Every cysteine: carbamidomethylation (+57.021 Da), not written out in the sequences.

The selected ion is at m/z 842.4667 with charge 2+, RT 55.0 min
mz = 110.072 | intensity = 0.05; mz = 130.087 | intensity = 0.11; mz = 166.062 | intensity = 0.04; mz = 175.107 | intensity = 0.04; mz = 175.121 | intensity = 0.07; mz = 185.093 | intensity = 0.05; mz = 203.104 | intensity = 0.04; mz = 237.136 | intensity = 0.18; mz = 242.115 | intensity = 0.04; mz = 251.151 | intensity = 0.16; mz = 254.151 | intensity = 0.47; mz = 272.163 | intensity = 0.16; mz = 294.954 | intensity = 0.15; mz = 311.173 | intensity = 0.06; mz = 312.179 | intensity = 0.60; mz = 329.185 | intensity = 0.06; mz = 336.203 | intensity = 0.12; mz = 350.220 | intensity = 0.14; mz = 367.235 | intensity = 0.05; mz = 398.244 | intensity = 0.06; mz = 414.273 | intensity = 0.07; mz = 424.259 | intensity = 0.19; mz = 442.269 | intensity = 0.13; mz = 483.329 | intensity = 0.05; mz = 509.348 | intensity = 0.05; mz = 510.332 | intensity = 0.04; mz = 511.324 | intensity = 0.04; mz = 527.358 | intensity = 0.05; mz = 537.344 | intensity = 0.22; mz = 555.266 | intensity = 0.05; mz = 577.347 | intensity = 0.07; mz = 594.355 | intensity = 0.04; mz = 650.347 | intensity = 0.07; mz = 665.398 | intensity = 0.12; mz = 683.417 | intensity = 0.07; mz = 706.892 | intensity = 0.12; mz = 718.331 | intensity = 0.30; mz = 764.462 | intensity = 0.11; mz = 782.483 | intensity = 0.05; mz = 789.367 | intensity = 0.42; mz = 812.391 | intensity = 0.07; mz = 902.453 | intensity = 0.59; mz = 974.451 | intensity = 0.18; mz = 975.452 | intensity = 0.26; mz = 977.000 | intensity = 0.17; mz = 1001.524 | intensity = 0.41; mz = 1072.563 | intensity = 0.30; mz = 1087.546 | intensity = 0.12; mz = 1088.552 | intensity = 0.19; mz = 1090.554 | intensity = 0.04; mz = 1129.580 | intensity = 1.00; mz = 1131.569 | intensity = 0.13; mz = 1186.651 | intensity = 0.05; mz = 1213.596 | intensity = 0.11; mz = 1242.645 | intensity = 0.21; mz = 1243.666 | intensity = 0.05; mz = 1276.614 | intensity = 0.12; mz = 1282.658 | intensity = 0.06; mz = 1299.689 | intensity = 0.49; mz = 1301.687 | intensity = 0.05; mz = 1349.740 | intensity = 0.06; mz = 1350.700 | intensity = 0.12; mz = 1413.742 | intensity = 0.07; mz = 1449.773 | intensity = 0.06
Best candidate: GTLLGLGAVLAYQDHR (high)
Modified residues: none
Molecular formula: C75H122N22O22
Calculated mass: 1682.9104 Da
Precursor error: +5.0 ppm
Share of listed intensity explained: 63%
Bond coverage: 12 of 15
Organism: Homo sapiens
Neutral mass: 1682.919 Da
Order taken from the database: G1-L3, Q13-D14
Assignments:
- y(10), 1129.58
- y(2), 312.18
- y(7), 902.45
- y(12), 1299.69
- b(3)-18, 254.15
- y(6), 789.37
- y(8), 1001.52
- y(5), 718.33
- y(9), 1072.56
- b(6)-18, 537.34
- b(5)-18, 424.26
- b(3), 272.16
- b(5), 442.27
- b(8)-18, 665.40
- y(13)^2+, 706.89
- b(9)-18, 764.46
- y(1), 175.12
- b(8), 683.42
- y(12)^2+, 650.35
- a(5), 414.27
- y(12)-17, 1282.66
- y(4), 555.27
- b(4)-18, 367.24
- imm. H, 110.07
- b(9), 782.48

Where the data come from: Source organism: Homo sapiens. Fragmentation: HCD.